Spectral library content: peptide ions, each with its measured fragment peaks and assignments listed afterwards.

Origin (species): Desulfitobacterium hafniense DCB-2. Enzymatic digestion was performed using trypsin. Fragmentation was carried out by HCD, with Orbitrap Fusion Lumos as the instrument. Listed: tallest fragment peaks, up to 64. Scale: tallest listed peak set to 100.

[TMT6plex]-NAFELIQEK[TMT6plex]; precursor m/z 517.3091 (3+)
101.072 2 imm(Q)
102.056 3 imm(E)
120.082 8 imm(F)
195.078 2
199.183 3
212.105 1
213.089 2
230.173 14 cleaved tag
241.084 3
242.152 2 int(IQ)
244.160 2 y2-H2O++
258.111 1 int(QE)
267.669 2
281.666 1
299.677 2
308.190 13 y3-H2O++
316.222 1 a1
344.217 9 b1
346.188 1
376.280 40 y1
387.260 5 a2
415.255 29 b2
487.314 6 y2-H2O
505.324 39 y2
534.330 5 a3
562.326 27 b3
598.348 1
615.374 5 y3-H2O
616.358 21 y3-NH3
633.384 41 y3
663.374 15 a4
674.344 1 b4-NH3
690.369 2
691.369 100 b4
711.433 1
746.470 6 y4
758.449 1
776.460 7 a5
804.455 36 b5
917.540 3 b6
Posterior probability: 0.99